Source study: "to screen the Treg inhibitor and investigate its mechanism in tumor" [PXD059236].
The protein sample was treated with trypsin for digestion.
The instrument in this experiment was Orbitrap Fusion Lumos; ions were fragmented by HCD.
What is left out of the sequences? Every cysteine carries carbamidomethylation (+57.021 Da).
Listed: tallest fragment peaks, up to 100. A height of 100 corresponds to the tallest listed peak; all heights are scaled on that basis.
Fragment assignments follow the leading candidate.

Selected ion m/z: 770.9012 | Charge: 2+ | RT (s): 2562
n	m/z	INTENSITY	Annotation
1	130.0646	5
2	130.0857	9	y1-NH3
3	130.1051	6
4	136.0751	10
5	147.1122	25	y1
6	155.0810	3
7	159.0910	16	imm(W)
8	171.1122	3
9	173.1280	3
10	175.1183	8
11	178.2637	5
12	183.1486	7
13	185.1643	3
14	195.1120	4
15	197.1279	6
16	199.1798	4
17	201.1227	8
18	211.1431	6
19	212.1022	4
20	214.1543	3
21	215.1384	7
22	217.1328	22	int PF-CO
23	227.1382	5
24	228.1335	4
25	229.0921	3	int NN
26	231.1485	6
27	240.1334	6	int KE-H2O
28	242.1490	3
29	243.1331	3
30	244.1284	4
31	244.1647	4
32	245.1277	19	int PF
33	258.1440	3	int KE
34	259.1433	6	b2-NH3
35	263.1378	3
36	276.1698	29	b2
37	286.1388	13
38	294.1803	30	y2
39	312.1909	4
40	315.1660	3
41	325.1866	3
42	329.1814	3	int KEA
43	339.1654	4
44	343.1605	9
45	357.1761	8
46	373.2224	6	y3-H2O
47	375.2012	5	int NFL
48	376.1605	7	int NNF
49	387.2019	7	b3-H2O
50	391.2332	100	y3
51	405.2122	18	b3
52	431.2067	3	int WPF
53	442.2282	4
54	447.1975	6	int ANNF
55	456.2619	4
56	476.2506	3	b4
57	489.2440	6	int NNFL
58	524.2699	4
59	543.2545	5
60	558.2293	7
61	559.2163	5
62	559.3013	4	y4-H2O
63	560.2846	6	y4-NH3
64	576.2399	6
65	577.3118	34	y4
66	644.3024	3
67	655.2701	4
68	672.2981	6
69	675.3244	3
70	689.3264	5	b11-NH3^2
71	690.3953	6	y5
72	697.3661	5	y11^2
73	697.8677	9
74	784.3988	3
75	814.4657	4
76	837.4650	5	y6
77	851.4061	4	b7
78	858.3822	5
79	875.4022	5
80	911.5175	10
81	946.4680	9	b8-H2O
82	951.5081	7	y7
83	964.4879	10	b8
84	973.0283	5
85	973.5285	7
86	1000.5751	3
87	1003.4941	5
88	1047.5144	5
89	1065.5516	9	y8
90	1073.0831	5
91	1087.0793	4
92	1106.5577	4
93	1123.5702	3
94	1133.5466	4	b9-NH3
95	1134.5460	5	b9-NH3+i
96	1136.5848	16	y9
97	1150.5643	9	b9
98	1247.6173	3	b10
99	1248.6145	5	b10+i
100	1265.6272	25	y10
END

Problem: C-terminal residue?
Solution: Lysine [K].

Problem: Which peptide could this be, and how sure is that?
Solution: FKEANNFLWPFK
Confidence: secure

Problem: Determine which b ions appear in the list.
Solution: b2, b3, b4, b7, b8, b9 and b10.

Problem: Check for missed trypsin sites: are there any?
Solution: Yes, 1: after K2.